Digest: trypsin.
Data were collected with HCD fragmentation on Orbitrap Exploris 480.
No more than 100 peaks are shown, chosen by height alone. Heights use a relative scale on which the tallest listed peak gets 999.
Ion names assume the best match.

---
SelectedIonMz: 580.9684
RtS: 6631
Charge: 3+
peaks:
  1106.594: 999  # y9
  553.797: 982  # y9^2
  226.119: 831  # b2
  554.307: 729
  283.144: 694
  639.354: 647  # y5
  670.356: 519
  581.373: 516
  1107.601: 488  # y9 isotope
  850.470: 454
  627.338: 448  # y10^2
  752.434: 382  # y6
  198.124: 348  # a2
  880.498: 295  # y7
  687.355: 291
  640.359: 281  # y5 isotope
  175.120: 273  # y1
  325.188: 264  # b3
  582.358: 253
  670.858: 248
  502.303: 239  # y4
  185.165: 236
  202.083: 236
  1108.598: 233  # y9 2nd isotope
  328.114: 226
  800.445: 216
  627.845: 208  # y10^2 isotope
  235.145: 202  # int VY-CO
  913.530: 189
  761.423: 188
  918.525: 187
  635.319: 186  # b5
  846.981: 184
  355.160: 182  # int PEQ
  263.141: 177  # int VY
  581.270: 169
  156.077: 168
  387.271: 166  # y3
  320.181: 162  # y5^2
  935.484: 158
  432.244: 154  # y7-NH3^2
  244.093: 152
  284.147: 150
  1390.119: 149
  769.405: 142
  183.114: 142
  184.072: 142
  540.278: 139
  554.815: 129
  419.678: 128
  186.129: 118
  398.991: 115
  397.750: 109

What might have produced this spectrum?
PQVYFPEQIHDVIR (90%)

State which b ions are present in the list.
b2, b3 and b5.

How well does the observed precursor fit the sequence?
The m/z should be 580.9738 in theory, so the error is -9.3 ppm.

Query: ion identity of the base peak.
The annotation at m/z 1106.594 is y9, which stands for the last 9 residues (PEQIHDVIR), charge 1+.